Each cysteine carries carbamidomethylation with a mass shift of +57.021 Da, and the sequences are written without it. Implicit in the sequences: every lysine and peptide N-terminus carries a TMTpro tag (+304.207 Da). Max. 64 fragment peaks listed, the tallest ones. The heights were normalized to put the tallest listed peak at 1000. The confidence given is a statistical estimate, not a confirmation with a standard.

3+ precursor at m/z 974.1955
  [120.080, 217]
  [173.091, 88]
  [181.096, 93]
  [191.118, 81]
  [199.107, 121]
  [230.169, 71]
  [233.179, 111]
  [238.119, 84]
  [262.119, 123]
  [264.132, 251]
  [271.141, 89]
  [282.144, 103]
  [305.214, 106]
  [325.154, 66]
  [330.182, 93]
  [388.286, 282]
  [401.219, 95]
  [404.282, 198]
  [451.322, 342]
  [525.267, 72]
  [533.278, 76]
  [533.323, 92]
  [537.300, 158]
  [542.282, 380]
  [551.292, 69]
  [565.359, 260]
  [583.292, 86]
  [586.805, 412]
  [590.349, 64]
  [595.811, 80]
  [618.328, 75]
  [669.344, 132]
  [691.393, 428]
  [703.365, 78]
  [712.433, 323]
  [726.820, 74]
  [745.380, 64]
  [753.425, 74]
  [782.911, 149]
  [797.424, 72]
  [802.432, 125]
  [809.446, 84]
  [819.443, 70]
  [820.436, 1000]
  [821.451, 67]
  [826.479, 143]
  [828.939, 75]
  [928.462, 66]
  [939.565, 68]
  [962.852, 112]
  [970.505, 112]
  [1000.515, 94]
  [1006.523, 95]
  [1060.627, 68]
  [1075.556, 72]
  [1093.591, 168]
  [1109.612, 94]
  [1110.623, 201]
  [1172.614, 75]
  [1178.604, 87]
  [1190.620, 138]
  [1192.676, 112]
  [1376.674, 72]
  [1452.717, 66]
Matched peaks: {"y1+ +K": 451.322, "y2+ +N": 565.359, "y3+ +F": 712.433, "y4+ +N": 826.479, "y5+ +L": 939.565, "y7+ +GN": 1110.623, "b1+ +V": 404.282, "b2+ +E": 533.323, "b3+ +G": 590.349, "b4+ +T": 691.393, "b5+ +E": 820.436, "b9+": 1190.620, "y4-NH3+": 809.446, "y7-NH3+": 1093.591, "y8-NH3+": 1192.676, "b5-H2O+": 802.432, "b7-H2O+": 1000.515, "b9-H2O+": 1172.614, "int TA": 173.091, "int PT-H2O": 181.096, "int PT": 199.107, "int FN": 262.119, "int VGN": 271.141, "imm(F)": 120.080, "cleaved tag": 305.214}
Leading candidate: VEGTEPTTAFNLFVGNLNFNK
Est. probability: 99%
Also possible: nothing close
Modified residues: only the fixed ones
Error: +0.7 ppm
Matched intensity: 52%
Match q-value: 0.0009
From protein: Nucleolin (NCL, P19338)
Residues: 298-318
Order not shown by the fragments: P6-A9, F10-V14, G15-N16

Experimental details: Organism: Homo sapiens. Sample details: run type: fraction series; material: spinal cord tissue; extract: high-pH reversed-phase peptide fraction; fraction: 25. Peptides were generated by digestion with trypsin. Spectra were recorded on Orbitrap Astral using HCD fragmentation.